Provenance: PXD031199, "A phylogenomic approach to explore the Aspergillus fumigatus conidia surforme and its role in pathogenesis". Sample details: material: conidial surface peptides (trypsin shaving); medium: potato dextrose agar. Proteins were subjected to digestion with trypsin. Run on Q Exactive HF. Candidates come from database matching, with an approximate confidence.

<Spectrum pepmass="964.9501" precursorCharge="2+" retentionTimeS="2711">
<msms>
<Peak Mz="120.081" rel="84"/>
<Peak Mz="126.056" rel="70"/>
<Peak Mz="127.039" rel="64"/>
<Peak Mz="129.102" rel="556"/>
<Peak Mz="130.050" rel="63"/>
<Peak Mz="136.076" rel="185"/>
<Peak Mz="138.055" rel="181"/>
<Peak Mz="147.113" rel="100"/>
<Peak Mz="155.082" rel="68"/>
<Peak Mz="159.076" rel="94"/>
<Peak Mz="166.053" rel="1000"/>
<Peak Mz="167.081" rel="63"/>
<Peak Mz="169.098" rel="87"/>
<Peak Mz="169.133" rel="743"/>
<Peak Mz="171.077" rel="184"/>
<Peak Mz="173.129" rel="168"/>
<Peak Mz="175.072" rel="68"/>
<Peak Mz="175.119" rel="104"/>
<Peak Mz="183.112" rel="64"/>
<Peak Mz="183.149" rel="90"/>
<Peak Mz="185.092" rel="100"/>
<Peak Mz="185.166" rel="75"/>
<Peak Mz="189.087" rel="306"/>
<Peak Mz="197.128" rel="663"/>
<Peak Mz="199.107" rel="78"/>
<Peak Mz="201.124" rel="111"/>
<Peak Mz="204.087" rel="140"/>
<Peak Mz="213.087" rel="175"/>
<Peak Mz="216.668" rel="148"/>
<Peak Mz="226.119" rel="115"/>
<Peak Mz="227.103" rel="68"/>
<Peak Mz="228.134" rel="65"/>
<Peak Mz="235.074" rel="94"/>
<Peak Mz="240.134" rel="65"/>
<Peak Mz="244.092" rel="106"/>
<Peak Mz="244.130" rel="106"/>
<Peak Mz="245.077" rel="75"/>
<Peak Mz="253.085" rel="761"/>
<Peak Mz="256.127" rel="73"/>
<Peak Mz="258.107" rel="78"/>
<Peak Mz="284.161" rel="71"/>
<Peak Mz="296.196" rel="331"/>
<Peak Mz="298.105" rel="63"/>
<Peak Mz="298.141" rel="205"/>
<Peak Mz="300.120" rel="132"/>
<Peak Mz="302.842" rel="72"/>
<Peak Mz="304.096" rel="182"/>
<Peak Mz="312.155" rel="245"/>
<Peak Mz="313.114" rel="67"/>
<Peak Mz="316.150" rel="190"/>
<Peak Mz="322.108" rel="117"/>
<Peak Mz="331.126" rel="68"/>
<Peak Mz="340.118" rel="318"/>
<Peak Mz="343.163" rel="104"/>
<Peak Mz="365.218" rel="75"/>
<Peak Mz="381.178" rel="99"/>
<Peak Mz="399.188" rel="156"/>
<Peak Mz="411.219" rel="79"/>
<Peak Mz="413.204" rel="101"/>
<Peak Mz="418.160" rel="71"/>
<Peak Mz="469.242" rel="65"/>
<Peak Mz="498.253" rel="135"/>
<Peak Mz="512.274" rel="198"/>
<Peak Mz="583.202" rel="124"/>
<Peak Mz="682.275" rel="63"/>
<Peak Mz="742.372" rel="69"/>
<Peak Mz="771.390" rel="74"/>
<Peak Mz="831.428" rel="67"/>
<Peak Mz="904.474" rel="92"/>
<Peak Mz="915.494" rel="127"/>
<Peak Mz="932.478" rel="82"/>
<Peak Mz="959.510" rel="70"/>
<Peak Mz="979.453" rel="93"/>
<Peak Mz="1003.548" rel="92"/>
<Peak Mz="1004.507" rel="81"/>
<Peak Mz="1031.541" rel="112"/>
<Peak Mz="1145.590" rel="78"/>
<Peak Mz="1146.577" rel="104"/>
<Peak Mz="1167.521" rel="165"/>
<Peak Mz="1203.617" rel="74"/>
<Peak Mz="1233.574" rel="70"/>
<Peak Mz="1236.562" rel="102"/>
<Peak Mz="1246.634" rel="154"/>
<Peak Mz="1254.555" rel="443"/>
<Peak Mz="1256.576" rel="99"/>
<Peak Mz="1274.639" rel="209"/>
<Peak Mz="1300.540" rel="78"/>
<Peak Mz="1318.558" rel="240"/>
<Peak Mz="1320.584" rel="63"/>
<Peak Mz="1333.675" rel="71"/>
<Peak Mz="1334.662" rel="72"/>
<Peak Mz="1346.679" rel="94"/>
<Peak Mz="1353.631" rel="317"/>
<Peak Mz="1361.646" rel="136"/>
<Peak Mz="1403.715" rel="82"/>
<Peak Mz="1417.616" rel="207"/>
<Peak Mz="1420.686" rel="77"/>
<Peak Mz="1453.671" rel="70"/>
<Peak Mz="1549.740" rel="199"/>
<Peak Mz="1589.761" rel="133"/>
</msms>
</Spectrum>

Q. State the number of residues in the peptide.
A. Number of residues: 18.

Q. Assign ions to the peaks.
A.
- 166.053: y1+ +M[Oxidation]
- 253.085: y2+ +S
- 340.118: y3+ +S
- 583.202: y6+ +GGE
- 682.275: y7+ +V
- 1318.558: y12+
- 1417.616: y13+ +V
- 201.124: b2+ +IS
- 316.150: b3+ +D
- 413.204: b4+ +P
- 512.274: b5+ +V
- 1146.577: b10+
- 1346.679: b12+ +TV
- 1403.715: b13+ +G
- 1589.761: b15+ +GE
- 189.087: y2-CH4SO+
- 235.074: y2-H2O+
- 322.108: y3-H2O+
- 1167.521: y11-CH4SO+
- 1254.555: y12-CH4SO+
- 1300.540: y12-H2O+
- 1353.631: y13-CH4SO+
- 1549.740: y15-CH4SO+
- 183.112: b2-H2O+
- 298.141: b3-H2O+
- 173.129: a2+
- 244.092: internal GGE
- 296.196: internal PVV
- 300.120: internal SDP
- 312.155: internal DPV
- 331.126: internal GGES
- 343.163: internal VGGE
- 399.188: internal SDPV
- 136.076: immonium Y

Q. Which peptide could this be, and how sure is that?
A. ISDPVVSYRETVGGESSM[Oxidation], very high

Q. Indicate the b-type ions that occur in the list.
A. b2, b3, b4, b5, b10, b12, b13 and b15.

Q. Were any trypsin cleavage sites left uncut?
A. 1 skipped, after R9.

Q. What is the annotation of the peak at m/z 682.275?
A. The peak at m/z 682.275 is the ion y7+, which here means the last 7 residues (VGGESSM), charge 1+.

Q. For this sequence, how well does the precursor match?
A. m/z calculated: 964.9489. Resulting error: +1.2 ppm.